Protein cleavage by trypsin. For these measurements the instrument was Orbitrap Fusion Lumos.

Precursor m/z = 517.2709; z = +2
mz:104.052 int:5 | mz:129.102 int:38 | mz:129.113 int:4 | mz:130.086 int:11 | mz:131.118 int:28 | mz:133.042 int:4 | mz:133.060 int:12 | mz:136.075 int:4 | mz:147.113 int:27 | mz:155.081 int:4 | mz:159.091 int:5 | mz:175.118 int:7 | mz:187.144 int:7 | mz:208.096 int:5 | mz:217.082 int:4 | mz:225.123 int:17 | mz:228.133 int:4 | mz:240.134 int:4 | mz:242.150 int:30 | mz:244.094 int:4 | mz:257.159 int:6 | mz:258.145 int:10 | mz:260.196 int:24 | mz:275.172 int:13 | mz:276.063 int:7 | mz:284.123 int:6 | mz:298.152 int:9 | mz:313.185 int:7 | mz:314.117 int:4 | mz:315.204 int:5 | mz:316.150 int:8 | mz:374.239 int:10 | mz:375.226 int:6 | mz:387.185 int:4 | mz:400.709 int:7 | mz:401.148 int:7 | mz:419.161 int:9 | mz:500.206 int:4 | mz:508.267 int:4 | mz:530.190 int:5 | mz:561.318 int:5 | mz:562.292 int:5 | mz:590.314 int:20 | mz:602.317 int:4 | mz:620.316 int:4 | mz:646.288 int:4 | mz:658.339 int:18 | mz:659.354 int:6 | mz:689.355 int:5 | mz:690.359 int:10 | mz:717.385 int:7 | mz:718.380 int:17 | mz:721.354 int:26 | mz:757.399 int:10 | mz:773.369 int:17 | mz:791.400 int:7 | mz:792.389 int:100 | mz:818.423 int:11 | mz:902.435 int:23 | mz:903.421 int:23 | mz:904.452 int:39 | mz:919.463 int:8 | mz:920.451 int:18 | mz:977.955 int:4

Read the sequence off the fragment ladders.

Precursor m/z 517.2709, charge 2+, neutral mass 1032.527 Da.

y ions read from the C-terminal end; the starting point is water plus a proton (19.018):
y1 147.113: +128.095 = K
y2 275.172: +128.059 = Q
y3 374.239: +99.067 = V
y5 590.314: +216.075 = a gap that may be D + T, or E + S (this step gives no order)
y6 721.354: +131.040 = M
y7 792.389: +71.035 = A
y8 920.451: +128.062 = Q
From: last y ion; to: whole peptide (MH+); difference: 113.08 = L/I

b ladder as read from the N-terminus, with a proton (1.007) as the base:
b2 242.150: +241.143 = a gap that may be L/I + Q (this step gives no order)
b3 313.185: +71.035 = A

What the steps support is LQAM[216.075]VQK; they leave the rest open. Leu and Ile weigh the same, so both are written L.

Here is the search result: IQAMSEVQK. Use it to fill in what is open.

SE weighs 216.075, for the gap of 216.075.
Total: 1032.527 Da calculated, 1032.527 Da from the precursor.

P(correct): 99%
Assignments: 104.052 -> M immonium, 129.102 -> y1-18, 130.086 -> y1-17, 147.113 -> y1, 217.082 -> SE internal, 225.123 -> b2-17, 228.133 -> VQ internal, 242.150 -> b2, 257.159 -> y2-18, 258.145 -> y2-17, 275.172 -> y2, 313.185 -> b3, 316.150 -> SEV internal, 374.239 -> y3, 419.161 -> AMSE internal, 508.267 -> prec-18^2, 590.314 -> y5, 721.354 -> y6, 792.389 -> y7, 902.435 -> y8-18, 903.421 -> y8-17, 920.451 -> y8